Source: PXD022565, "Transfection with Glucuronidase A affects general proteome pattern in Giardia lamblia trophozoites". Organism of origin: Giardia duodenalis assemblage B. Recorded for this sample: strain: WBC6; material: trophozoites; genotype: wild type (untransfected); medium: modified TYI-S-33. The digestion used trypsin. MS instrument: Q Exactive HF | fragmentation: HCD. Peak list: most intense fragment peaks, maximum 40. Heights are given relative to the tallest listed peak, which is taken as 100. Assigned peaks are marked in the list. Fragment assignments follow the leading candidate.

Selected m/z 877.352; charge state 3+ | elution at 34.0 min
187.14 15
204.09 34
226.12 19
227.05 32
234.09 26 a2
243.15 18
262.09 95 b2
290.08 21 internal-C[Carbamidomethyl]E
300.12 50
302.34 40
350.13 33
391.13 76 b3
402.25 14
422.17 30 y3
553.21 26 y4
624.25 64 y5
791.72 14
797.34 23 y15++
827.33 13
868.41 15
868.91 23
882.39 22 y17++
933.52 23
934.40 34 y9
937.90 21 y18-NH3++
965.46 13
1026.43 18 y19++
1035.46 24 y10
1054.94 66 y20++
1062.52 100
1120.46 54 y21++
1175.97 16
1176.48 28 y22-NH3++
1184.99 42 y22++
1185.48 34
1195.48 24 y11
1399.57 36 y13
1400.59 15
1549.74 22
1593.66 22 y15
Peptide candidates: {"TC[Carbamidomethyl]EMGC[Carbamidomethyl]QGIGHGFC[Carbamidomethyl]TGPGVAMC[Carbamidomethyl]DK": "99%"}
Chemical formula: C104H164N32O36S6
Intensity explained: 58%
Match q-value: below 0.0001
Stretches of unproven order: T1-C2, C6-Q7, G8-I9, G10-H11, G12-F13, G16-V19, C22-K24
Probable co-eluting peptide: SFDVNKPGYDIDNIR [z=2] - 350.13 = b3, 402.25 = y3, 965.46 = y8, 1062.52 = y9